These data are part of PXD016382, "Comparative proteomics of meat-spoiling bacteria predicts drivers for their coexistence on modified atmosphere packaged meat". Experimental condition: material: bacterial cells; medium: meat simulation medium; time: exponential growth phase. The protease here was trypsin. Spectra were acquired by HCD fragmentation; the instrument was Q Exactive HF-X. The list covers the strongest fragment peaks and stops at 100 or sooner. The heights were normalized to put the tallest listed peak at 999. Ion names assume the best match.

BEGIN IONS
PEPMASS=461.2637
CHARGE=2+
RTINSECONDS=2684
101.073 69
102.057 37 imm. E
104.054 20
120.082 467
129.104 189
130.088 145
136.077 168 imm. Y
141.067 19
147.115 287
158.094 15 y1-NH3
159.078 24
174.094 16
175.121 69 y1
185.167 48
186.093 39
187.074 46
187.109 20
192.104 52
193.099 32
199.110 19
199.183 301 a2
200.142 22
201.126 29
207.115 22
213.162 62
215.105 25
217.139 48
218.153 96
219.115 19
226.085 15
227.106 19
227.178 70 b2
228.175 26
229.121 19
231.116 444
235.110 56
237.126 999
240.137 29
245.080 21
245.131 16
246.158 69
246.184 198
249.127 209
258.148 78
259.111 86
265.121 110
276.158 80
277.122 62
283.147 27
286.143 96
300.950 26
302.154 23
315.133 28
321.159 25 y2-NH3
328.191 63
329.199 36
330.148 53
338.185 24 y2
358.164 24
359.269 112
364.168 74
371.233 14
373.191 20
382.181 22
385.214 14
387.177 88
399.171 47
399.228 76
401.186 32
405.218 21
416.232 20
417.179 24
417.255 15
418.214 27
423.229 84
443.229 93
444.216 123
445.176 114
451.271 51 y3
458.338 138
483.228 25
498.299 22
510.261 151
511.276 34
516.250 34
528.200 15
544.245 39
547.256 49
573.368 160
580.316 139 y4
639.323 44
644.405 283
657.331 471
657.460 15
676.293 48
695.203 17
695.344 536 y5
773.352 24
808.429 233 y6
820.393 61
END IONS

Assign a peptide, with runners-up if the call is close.
ILDELYR
Certainty: probable
Could also be: -
Looks chimeric with: EFADVIVK, charge 2, m/z 460.76; its peaks: y1 147.115, y2 246.184, b2 277.122, y3 359.269, y4 458.338, y5 573.368, y6 644.405